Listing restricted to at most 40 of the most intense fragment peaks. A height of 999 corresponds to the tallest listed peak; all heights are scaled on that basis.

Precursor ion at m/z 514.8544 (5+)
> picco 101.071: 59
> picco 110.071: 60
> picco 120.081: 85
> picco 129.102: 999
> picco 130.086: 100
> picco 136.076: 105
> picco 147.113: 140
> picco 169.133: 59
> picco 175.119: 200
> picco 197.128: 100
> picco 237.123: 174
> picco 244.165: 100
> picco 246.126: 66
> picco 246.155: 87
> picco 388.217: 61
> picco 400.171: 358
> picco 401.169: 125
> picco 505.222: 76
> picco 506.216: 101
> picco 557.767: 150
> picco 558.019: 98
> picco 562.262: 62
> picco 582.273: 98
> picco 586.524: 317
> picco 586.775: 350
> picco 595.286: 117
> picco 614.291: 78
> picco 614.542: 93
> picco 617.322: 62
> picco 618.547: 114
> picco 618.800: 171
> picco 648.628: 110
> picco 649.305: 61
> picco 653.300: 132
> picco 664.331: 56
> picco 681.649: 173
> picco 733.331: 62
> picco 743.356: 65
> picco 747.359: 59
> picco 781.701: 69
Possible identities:
1) VKDGKVC[+57.0215]VSAERENRYDC[+57.0215]LGSK, 0.90
Modifications: carbamidomethylation on C7 and carbamidomethylation on C18; Elemental formula: C105H176N34O37S2; Calculated monoisotopic mass: 2569.2377 Da; Bonds covered: 7 of 21; Protein match: Outer dense fiber protein 1 (ODF1, Q14990); Position in protein: 143-164; Species: Homo sapiens; Residues whose order the peaks leave open: V1-K2, G4-K5, S9-S21
Fragment annotation: {"y1-H2O": 129.102, "y1-NH3": 130.086, "imm Y": 136.076, "y1": 147.113, "y14³⁺": 562.262, "y15³⁺": 595.286, "y16³⁺": 648.628, "y17³⁺": 681.649, "y19³⁺": 743.356, "y20³⁺": 781.701}

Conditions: organism=Homo sapiens. Experimental condition: material: ejaculated spermatozoa. Digestion was done with trypsin. The experiment used HCD for fragmentation.